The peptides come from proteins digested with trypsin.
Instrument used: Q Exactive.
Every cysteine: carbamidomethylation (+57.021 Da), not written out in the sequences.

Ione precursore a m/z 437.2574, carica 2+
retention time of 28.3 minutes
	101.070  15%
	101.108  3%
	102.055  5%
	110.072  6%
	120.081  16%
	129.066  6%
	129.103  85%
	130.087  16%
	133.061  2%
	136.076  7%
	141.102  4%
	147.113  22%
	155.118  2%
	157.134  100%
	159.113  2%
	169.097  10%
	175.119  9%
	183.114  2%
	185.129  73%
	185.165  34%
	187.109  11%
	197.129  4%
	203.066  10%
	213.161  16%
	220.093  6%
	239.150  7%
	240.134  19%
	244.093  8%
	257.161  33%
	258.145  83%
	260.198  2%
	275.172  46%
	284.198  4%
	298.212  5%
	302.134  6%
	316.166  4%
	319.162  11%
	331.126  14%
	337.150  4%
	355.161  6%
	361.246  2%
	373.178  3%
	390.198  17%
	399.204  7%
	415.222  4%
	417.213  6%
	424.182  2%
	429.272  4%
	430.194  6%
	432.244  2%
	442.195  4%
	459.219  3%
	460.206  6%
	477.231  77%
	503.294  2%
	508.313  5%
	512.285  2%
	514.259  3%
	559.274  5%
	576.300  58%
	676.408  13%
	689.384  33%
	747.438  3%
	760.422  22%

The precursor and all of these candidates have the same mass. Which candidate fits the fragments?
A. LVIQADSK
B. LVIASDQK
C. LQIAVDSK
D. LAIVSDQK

(D)
Matched ions (b and y): 3 for A, 6 for B, 2 for C and 9 for D.

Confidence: 99%
Ions assigned:
147.113,y1 +K
275.172,y2 +Q
390.198,y3 +D
477.231,y4 +S
576.300,y5 +V
689.384,y6 +I
760.422,y7 +A
185.129,b2 +LA
298.212,b3 +I
129.103,y1-H2O
130.087,y1-NH3
257.161,y2-H2O
258.145,y2-NH3
459.219,y4-H2O
460.206,y4-NH3
559.274,y5-NH3
157.134,a2
159.113,internal-VS-CO
169.097,internal-VS-H2O
185.165,internal-IV-CO
187.109,internal-VS
203.066,internal-SD
213.161,internal-IV
244.093,internal-DQ
284.198,internal-AIV
302.134,internal-VSD
331.126,internal-SDQ
415.222,internal-IVSD
430.194,internal-VSDQ
101.070,imm. Q
101.108,imm. K